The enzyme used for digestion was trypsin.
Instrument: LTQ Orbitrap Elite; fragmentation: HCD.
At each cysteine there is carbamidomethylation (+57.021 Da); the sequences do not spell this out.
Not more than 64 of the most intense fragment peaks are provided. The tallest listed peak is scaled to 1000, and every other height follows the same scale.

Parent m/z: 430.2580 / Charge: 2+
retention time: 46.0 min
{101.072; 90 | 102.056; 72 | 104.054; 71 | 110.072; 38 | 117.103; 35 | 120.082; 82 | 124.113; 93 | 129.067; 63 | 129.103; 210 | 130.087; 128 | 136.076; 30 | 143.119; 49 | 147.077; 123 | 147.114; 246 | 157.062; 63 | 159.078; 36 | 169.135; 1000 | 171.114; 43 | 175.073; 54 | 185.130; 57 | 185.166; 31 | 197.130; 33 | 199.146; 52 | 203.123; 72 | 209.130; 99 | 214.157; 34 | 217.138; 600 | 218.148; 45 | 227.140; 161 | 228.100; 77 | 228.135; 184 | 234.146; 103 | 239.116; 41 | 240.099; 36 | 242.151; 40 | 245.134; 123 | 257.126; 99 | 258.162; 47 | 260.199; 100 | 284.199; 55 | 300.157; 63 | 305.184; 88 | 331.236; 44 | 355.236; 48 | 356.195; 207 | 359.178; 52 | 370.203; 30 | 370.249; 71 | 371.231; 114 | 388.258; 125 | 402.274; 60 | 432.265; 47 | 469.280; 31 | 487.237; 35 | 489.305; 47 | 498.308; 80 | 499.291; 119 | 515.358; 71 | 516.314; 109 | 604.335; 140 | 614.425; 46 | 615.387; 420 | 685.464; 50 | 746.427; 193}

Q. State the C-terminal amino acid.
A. Lysine [K].

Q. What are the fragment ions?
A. 147.114 y1 +K, 260.199 y2 +L, 388.258 y3 +Q, 516.314 y4 +Q, 615.387 y5 +V, 746.427 y6 +M, 245.134 b2 +LM, 129.103 y1-18, 130.087 y1-17, 370.249 y3-18, 371.231 y3-17, 498.308 y4-18, 499.291 y4-17, 217.138 a2, 356.195 int(VQQ), 359.178 int(MVQ), 469.280 int(VQQL), 487.237 int(MVQQ), 101.072 Imm-Q, 104.054 Imm-M

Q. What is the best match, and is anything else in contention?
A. LMVQQLK [0.99]

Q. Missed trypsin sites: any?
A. No missed sites.

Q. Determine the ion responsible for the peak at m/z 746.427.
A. The ion y6 gives the peak at m/z 746.427; it corresponds to the last 6 residues (MVQQLK), charge 1+.

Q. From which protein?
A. NADH dehydrogenase [ubiquinone] iron-sulfur protein 5 (CAALFM_C303340CA, A0A1D8PJR3), residues 57 to 63.